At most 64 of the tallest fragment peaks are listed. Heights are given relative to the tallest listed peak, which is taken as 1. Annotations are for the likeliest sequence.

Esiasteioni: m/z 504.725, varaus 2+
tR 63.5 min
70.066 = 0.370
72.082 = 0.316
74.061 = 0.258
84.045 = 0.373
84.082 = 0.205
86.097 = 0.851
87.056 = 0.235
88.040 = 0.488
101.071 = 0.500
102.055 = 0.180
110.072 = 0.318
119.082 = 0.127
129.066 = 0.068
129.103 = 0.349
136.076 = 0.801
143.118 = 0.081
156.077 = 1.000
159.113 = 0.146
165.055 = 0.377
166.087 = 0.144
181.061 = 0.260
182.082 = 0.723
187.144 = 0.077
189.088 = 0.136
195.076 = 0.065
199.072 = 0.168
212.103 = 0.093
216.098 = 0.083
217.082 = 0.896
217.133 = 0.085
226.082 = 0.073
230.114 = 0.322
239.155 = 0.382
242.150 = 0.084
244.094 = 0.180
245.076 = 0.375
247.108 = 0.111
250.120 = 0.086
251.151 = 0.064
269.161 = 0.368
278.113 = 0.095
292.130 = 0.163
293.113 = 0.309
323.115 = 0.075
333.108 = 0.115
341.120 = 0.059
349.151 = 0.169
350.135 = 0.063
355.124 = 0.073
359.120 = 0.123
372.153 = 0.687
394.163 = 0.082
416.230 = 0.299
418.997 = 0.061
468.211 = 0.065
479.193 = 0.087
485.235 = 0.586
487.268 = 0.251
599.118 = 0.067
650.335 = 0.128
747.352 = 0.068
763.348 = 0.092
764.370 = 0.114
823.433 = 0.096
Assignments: y1 (156.077), y2 (269.161), y3 (416.230), y4 (487.268), y5 (650.335), y6 (764.370), b2 (245.076), b3 (359.120), y2-18 (251.151), y6-17 (747.352), a1 (88.040), a2 (217.082), int(NYA) (349.151), imm(E-18) (84.045), imm(L/I) (86.097), imm(N) (87.056), imm(E) (102.055), imm(H) (110.072), imm(Y) (136.076)
Ranked matches:
#1 DENYAFLH (confident)
Calculated mass: 1007.4349 Da | Explained intensity: 45% | Backbone bonds with an ion: 6 of 7 | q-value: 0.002 | Source protein: DNA dC->dU-editing enzyme APOBEC-3B (APOBEC3B, Q9UH17) | Residues: 175-182 | Observed mass: 1007.435 Da | Order not fixed by the main ion series: D1-E2

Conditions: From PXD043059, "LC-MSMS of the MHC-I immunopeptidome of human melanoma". The sample originates from Homo sapiens. The sample: extract: MHC class I immunoprecipitated peptides. These are peptides measured without any protease digest. Acquisition was done on orbitrap.